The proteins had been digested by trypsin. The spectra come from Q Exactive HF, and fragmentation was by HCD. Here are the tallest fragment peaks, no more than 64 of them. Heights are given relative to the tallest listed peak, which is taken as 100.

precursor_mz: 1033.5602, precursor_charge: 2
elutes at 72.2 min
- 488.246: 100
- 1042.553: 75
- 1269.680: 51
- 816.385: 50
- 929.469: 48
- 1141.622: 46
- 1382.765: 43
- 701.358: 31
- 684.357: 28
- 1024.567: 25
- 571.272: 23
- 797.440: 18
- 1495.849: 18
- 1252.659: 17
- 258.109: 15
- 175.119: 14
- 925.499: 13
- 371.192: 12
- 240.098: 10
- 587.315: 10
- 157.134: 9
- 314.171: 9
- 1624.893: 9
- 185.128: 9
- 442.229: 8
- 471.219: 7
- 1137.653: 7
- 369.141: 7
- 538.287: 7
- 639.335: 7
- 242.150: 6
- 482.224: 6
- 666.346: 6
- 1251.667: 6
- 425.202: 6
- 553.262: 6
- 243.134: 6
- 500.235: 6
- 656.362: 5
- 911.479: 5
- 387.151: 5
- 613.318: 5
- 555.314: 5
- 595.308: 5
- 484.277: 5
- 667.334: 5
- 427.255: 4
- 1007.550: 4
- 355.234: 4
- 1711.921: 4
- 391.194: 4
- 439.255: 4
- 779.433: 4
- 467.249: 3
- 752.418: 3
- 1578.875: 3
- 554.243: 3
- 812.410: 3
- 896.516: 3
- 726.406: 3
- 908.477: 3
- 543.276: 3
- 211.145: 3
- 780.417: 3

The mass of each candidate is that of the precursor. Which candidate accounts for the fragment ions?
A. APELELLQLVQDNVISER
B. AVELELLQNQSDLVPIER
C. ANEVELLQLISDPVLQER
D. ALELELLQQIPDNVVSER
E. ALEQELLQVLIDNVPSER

Candidate E. Matched fragment ions of the b and y series: 2 for A, 2 for B, 1 for C, 5 for D and 23 for E.

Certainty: 99%
Labelled peaks:
y(1): 175.119
y(3): 391.194
y(4): 488.246
y(5): 587.315
y(6): 701.358
y(7): 816.385
y(8): 929.469
y(9): 1042.553
y(10): 1141.622
y(11): 1269.680
y(12): 1382.765
y(13): 1495.849
y(14): 1624.893
b(2): 185.128
b(3): 314.171
b(4): 442.229
b(5): 571.272
b(6): 684.357
b(7): 797.440
b(8): 925.499
b(9): 1024.567
b(10): 1137.653
b(14): 1578.875
y(4)-NH3: 471.219
y(11)-H2O: 1251.667
y(11)-NH3: 1252.659
b(4)-NH3: 425.202
b(5)-H2O: 553.262
b(5)-NH3: 554.243
b(6)-H2O: 666.346
b(6)-NH3: 667.334
b(7)-H2O: 779.433
b(7)-NH3: 780.417
b(8)-NH3: 908.477
b(9)-NH3: 1007.550
a(2): 157.134
a(5): 543.276
a(6): 656.362
EQ-H2O internal: 240.098
LQ internal: 242.150
LE internal: 243.134
EQ internal: 258.109
LLQ internal: 355.234
EQE-H2O internal: 369.141
LEQ internal: 371.192
EQE internal: 387.151
QELL internal: 484.277
LEQE internal: 500.235